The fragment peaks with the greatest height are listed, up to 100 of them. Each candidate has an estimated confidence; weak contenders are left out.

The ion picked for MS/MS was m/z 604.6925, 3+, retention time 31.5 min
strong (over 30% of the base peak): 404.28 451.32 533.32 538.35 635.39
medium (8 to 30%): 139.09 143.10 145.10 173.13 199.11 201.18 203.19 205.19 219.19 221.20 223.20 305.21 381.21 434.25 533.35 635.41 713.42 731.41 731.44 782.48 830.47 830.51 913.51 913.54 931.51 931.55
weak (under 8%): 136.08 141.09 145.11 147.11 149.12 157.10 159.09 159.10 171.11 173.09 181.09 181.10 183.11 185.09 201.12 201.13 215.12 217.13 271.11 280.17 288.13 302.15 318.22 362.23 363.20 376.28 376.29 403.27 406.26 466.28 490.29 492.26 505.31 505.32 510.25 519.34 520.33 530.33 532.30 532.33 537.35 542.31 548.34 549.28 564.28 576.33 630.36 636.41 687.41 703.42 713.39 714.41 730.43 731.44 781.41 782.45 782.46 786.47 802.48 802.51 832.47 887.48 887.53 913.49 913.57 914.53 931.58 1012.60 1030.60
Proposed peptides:
* [iTRAQ8plex]-VEPTVTVFPSK[iTRAQ8plex], probability 0.99
Mods: an iTRAQ 8-plex tag on the N-terminus and an iTRAQ 8-plex tag on K11 | Calculated monoisotopic mass: 1811.0654 Da | Precursor mass error: -5.4 ppm | Share of listed intensity explained: 38% | Bonds covered: 9 of 10 | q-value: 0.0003 | Observed mass: 1811.056 Da
Interpreted peaks:
mz,ion
305.21,whole tag
404.28,b1
451.32,y1
505.32,a2
520.33,y2-H2O
532.33,y7-H2O 2+
533.32,b2
538.35,y2
635.39,y3
713.42,b4-H2O
731.44,b4
782.46,y4
830.51,b5
913.54,b6-H2O
931.55,b6
1012.60,b7-H2O
1030.60,b7

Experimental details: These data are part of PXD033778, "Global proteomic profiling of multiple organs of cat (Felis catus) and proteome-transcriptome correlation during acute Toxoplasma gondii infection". Biological source: Felis catus. Conditions of this sample: time: 7 days post-infection. The digestion used trypsin. The mass spectrometer used for acquisition was TripleTOF 5600.